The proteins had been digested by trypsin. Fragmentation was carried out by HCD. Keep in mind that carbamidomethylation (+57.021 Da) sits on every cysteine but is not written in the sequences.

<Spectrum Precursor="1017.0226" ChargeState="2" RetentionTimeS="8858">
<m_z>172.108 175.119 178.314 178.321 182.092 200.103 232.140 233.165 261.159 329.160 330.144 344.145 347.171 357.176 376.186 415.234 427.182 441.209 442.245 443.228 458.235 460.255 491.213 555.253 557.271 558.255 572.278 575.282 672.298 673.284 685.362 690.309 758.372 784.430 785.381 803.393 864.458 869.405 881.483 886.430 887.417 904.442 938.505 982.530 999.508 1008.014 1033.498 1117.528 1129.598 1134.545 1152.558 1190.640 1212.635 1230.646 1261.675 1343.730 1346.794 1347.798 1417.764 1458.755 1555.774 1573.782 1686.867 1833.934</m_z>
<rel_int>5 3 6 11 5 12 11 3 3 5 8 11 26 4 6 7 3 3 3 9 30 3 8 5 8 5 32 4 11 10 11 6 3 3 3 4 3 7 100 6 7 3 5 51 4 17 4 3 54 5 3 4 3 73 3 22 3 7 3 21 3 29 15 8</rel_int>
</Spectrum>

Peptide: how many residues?
A total of 18 residues.

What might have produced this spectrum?
QAFLDDLTFTPVINPEGR - 99%

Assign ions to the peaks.
172.108 = a2; 175.119 = y1; 182.092 = b2-H2O; 200.103 = b2; 232.140 = y2; 233.165 = int(FL-CO); 261.159 = int(FL); 329.160 = b3-H2O; 330.144 = b3-NH3; 344.145 = int(LDD); 347.171 = b3; 376.186 = int(FLD); 441.209 = y4-NH3; 442.245 = b4-H2O; 443.228 = b4-NH3; 458.235 = y4; 460.255 = b4; 491.213 = int(FLDD); 555.253 = y5-NH3; 557.271 = b5-H2O; 558.255 = b5-NH3; 572.278 = y5; 575.282 = b5; 672.298 = b6-H2O; 673.284 = b6-NH3; 685.362 = y6; 690.309 = b6; 784.430 = y7; 785.381 = b7-H2O; 803.393 = b7; 864.458 = y8-NH3; 881.483 = y8; 886.430 = b8-H2O; 887.417 = b8-NH3; 904.442 = b8; 982.530 = y9; 1008.014 = parent-H2O²⁺; 1033.498 = b9-H2O; 1129.598 = y10; 1134.545 = b10-H2O; 1152.558 = b10; 1212.635 = y11-H2O; 1230.646 = y11; 1343.730 = y12; 1458.755 = y13; 1555.774 = y14-H2O; 1573.782 = y14; 1686.867 = y15; 1833.934 = y16